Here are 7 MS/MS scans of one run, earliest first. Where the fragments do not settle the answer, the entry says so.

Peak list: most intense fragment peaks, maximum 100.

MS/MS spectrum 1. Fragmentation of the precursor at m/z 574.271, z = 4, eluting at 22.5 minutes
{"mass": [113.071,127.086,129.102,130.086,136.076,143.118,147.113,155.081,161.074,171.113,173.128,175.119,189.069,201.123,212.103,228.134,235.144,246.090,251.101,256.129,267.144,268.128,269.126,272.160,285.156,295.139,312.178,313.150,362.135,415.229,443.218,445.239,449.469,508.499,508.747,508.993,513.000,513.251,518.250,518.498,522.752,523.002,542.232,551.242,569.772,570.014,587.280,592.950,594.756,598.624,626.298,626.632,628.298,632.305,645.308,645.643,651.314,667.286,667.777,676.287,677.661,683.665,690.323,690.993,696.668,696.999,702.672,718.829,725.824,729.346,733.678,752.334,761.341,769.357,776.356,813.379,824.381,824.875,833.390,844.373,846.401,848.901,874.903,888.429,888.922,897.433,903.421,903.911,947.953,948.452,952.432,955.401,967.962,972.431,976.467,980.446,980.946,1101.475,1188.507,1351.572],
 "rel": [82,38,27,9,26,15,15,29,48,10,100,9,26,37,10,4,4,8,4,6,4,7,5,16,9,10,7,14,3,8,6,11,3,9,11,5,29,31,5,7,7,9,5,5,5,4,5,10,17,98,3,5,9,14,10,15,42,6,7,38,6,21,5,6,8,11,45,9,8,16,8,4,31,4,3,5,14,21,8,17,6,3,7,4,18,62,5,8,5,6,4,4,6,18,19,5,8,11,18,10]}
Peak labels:
147.11 y1+ +K
415.23 y4+ +GPN
848.90 y15++
897.43 y16++ +P
598.62 y16+++
947.95 y17++ +T
632.31 y17+++
976.47 y18++ +G
651.31 y18+++
683.67 y19+++ +P
513.00 y19++++
702.67 y20+++ +G
189.07 b2+ +GM
246.09 b3+ +G
587.28 b13++
129.10 y1-H2O+
130.09 y1-NH3+
776.36 y13-NH3++
888.43 y16-H2O++
888.92 y16-NH3++
967.96 y18-NH3++
161.07 a2+
569.77 precursor-H2O++++
570.01 precursor-NH3++++
212.10 internal GPG
256.13 internal PGT
269.13 internal GPN
313.15 internal GPGT
136.08 imm. Y
513.25 y19++++ 13C
948.45 y17++ 13C
Likeliest peptide: GMGPGTPAGYGR[Methyl]GREEYEGPNK (long shot); or GMGPGTPAGYGRGR[Methyl]EEYEGPNK (long shot)

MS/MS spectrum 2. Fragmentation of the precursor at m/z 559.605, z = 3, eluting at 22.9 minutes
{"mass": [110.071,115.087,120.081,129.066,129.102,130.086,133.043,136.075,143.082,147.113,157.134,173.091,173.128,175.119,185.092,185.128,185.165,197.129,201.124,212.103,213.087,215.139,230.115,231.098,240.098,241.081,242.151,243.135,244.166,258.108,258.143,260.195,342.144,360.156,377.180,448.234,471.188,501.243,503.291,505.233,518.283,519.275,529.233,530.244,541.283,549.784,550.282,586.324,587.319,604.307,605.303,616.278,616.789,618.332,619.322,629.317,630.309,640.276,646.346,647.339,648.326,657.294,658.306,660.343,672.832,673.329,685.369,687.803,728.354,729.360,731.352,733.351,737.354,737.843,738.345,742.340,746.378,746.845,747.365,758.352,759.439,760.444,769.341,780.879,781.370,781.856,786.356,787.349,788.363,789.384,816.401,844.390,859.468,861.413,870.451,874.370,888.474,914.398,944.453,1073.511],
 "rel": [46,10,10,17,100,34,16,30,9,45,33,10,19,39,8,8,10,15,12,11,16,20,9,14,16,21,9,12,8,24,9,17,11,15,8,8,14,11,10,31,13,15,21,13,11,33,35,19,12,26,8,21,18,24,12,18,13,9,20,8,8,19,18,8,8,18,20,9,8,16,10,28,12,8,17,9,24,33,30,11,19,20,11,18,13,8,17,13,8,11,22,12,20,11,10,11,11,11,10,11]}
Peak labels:
175.12 y1+ +R
377.18 y3+ +S[Formyl]S
505.23 y4+ +Q
604.31 y5+ +V
733.35 y6+ +E
861.41 y7+ +Q
746.85 y12++
185.13 b2+ +AL
685.37 b6+
816.40 b7+ +M
944.45 b8+ +Q
1073.51 b9+ +E
360.16 y3-NH3+
844.39 y7-NH3+
616.28 y10-H2O++
737.84 y12-H2O++
738.35 y12-NH3++
157.13 a2+
244.17 a3+
501.24 internal SRQE
Likeliest peptide: ALSRQEMQEVQS[Formyl]SR (toss-up); or ALSRQEMQEVQSS[Formyl]R (toss-up)

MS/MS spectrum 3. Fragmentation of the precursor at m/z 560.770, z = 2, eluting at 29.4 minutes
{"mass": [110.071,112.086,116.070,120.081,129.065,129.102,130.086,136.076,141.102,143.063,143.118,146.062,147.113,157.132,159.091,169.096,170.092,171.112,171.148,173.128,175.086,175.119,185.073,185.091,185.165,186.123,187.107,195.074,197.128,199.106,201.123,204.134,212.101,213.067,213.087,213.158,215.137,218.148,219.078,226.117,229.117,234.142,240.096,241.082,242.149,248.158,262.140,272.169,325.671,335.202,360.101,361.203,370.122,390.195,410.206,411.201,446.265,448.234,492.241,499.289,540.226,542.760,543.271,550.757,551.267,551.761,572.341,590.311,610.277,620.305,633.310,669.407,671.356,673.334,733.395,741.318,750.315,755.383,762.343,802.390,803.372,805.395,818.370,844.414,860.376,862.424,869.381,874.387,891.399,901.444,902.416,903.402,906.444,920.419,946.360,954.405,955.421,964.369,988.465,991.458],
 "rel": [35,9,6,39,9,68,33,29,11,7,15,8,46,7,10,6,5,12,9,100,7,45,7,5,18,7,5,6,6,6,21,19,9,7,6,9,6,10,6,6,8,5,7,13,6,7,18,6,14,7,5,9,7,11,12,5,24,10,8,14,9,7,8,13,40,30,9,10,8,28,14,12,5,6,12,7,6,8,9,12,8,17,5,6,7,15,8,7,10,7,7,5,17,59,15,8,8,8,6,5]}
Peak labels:
147.11 y1+ +K
262.14 y2+ +D
361.20 y3+ +V
492.24 y4+ +M
620.31 y6+ +GA
733.40 y7+ +L
862.42 y8+ +E
991.46 y9+ +E
129.10 y1-H2O+
130.09 y1-NH3+
844.41 y8-H2O+
240.10 b2-H2O+
241.08 b2-NH3+
370.12 b3-NH3+
540.23 b5-NH3+
610.28 b6-H2O+
741.32 b7-H2O+
955.42 b9-H2O+
551.27 precursor-H2O++
551.76 precursor-NH3++
242.15 internal LGA
Likeliest peptide: QEELGAMVDK selected as M+1 (near certain)
Matched intensity: 28%
Protein: Huntingtin-interacting protein 1-related protein (Hip1r, Q9JKY5)
Residues whose order the peaks leave open: G5-A6

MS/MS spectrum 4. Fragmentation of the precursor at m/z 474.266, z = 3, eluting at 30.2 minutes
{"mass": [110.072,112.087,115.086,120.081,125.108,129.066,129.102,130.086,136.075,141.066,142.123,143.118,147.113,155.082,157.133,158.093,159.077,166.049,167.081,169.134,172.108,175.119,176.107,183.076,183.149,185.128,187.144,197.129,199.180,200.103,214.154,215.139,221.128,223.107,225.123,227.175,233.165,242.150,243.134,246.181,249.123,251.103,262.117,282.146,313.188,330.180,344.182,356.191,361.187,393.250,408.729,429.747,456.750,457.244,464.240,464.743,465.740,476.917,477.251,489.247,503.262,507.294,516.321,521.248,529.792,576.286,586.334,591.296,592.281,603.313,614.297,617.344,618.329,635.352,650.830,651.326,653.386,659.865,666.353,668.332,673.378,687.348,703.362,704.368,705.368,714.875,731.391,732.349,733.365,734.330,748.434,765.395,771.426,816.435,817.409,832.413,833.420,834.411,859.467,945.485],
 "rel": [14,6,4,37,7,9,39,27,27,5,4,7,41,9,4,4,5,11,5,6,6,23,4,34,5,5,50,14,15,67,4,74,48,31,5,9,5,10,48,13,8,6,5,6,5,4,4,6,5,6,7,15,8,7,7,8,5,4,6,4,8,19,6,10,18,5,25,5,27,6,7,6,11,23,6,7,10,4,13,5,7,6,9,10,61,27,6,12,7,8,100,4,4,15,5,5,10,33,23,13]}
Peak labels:
147.11 y1+ +K
246.18 y2+ +V
516.32 y4+ +NR
653.39 y5+ +H
816.44 y6+ +Y
408.73 y6++
945.49 y7+ +E
529.79 y8++ +L
586.33 y9++ +L
659.87 y10++ +F
249.12 b2+ +TF
129.10 y1-H2O+
130.09 y1-NH3+
464.24 y7-H2O++
464.74 y7-NH3++
221.13 a2+
110.07 imm. H
112.09 imm. R-NH3
120.08 imm. F
136.08 imm. Y
Likeliest peptide: TFLLEYHNRVK selected as M+1 (very likely)
Matched intensity: 26%
Residues whose order the peaks leave open: N8-R9

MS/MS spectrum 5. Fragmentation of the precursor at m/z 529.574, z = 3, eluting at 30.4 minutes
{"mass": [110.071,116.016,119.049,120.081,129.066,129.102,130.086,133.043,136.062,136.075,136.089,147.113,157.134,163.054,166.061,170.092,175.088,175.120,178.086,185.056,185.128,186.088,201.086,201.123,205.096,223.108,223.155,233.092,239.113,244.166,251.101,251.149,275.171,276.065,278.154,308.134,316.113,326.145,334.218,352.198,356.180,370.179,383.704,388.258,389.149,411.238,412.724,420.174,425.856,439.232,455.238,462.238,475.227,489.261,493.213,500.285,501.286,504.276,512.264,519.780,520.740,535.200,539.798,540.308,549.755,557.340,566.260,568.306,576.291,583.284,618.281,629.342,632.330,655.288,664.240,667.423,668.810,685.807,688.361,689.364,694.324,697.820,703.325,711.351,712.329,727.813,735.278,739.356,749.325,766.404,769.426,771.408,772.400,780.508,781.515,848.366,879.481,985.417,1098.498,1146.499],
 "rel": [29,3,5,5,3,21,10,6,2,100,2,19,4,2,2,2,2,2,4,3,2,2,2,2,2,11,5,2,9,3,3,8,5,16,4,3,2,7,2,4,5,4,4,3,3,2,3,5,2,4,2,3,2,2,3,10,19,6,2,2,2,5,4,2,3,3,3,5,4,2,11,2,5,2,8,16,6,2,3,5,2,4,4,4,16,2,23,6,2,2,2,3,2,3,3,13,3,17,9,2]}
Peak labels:
147.11 y1+ +K
278.15 y2+ +M
535.20 y4+ +D[Dehydrated]C[Carbamidomethyl]
664.24 y5+ +E
735.28 y6+ +A
848.37 y7+ +L
985.42 y8+ +H
493.21 y8++
1098.50 y9+ +L
549.76 y9++
618.28 y10++ +H
668.81 y11++ +T
712.33 y12++ +S
251.10 b2+ +YS
739.36 b6+
370.18 b6++
462.24 b8++ +LA
655.29 b11++ +ED[Dehydrated]C[Carbamidomethyl]
129.10 y1-H2O+
130.09 y1-NH3+
420.17 y3-H2O+
703.33 y12-H2O++
233.09 b2-H2O+
566.26 b10-H2O++
223.11 a2+
157.13 internal LA-CO
185.13 internal LA
201.09 internal AE
223.16 internal HL-CO
239.11 internal TH
251.15 internal HL
308.13 internal STH-H2O
326.15 internal STH
352.20 internal THL
439.23 internal STHL
110.07 imm. H
133.04 imm. C(cam)
136.08 imm. Y
Likeliest peptide: YSTHLHLAED[Dehydrated]C[Carbamidomethyl]MK (very likely); or YSTHLHLAE[Dehydrated]DC[Carbamidomethyl]MK (long shot)
Matched intensity: 63%
Protein: Syntaxin-binding protein 1 (STXBP1, P61764)
Residues whose order the peaks leave open: D10-C11

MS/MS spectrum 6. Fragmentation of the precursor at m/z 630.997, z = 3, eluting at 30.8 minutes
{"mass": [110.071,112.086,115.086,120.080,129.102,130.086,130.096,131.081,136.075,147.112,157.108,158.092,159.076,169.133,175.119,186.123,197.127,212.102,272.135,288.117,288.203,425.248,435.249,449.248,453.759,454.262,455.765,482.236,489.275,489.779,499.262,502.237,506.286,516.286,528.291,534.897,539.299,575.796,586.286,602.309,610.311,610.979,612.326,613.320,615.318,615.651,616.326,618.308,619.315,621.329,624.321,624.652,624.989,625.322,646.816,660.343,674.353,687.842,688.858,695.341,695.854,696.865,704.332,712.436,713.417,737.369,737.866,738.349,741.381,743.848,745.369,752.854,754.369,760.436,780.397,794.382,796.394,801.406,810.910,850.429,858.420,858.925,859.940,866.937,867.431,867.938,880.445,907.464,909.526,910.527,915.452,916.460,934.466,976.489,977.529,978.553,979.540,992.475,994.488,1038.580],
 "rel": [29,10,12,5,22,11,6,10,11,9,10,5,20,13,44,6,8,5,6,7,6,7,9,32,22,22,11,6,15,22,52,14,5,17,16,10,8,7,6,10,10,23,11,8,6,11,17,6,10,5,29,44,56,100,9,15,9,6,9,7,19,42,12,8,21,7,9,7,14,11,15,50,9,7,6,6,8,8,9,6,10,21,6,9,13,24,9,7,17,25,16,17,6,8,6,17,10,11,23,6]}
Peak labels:
175.12 y1+ +R
516.29 y4+ +NLN
780.40 y6+ +YT
994.49 y8+ +P[Oxidation]T
575.80 y9++ +R
696.87 y11++ +IE
754.37 y12++ +D
810.91 y13++ +L
867.94 y14++ +N
499.26 b4+
741.38 b6+ +IE
449.25 b7++ +R
745.37 b12++
858.93 b14++ +LN
157.11 y1-H2O+
158.09 y1-NH3+
272.14 y2-NH3+
976.49 y8-H2O+
482.24 b4-NH3+
880.45 b7-NH3+
850.43 b14-NH3++
624.99 precursor-H2O+++
625.32 precursor-NH3+++
112.09 imm. R-NH3
136.08 imm. Y
Likeliest peptide: RNLDIERP[Oxidation]TYTNLNR (likely)

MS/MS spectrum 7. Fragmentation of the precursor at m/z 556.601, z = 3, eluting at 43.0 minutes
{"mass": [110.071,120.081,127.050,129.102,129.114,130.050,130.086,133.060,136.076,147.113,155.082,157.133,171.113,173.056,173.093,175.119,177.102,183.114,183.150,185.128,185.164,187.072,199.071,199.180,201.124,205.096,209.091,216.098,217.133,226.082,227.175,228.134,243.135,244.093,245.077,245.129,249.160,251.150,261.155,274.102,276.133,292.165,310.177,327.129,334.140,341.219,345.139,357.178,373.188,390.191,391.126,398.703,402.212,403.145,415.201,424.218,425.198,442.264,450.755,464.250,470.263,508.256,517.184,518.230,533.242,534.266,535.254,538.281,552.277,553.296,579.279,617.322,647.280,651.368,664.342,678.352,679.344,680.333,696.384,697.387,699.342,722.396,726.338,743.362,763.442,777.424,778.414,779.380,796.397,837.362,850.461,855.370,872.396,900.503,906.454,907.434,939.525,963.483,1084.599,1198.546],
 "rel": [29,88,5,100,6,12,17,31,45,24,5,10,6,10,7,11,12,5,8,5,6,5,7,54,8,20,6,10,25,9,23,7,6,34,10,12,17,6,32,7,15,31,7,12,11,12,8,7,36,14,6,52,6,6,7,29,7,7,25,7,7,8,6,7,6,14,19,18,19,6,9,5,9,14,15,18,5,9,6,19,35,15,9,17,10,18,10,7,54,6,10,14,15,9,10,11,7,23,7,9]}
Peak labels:
133.06 y1+ +N
261.16 y2+ +K
424.22 y3+ +Y
552.28 y4+ +Q
699.34 y5+ +F
796.40 y6+ +P
398.70 y6++
1198.55 y10+
227.18 b2+ +LL
341.22 b3+ +N
470.26 b4+ +E
743.36 b7+ +TGD
872.40 b8+ +E
534.27 y4-H2O+
535.25 y4-NH3+
779.38 y6-NH3+
390.19 y6-NH3++
907.43 y7-H2O+
553.30 b5-H2O+
726.34 b7-NH3+
855.37 b8-NH3+
199.18 a2+
442.26 a4+
274.10 internal TGD
327.13 internal NET-H2O
345.14 internal NET
357.18 internal LNE
373.19 internal PFQ
403.15 internal ETGD
664.34 internal PFQYK
120.08 imm. F
136.08 imm. Y
Likeliest peptide: LLNETGDEPFQYKN (near certain)
Matched intensity: 46%
Specificity: one end was not made by the enzyme
Residues whose order the peaks leave open: T5-D7

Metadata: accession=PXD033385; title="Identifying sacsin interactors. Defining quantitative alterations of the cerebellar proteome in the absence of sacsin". Species listed for the study: Homo sapiens and Mus musculus. The study asks what sacsin, the protein lost in the neurodegenerative ataxia ARSACS, does in neurons. Endogenous sacsin was immunoprecipitated from SH-SY5Y cells differentiated into neurons, with SACS knockout cells as the negative control, to find its interactors. Label-free proteomics compared cerebella of 5-month-old Sacs knockout and wild-type mice (3 each, each injected twice). Experimental condition: strain: C57BL/6; material: cerebellum; genotype: Sacs knockout; extract: whole tissue lysate (8 M urea); method: Orbitrap Exploris 480. Proteins were proteolysed with trypsin. Fragmentation | HCD.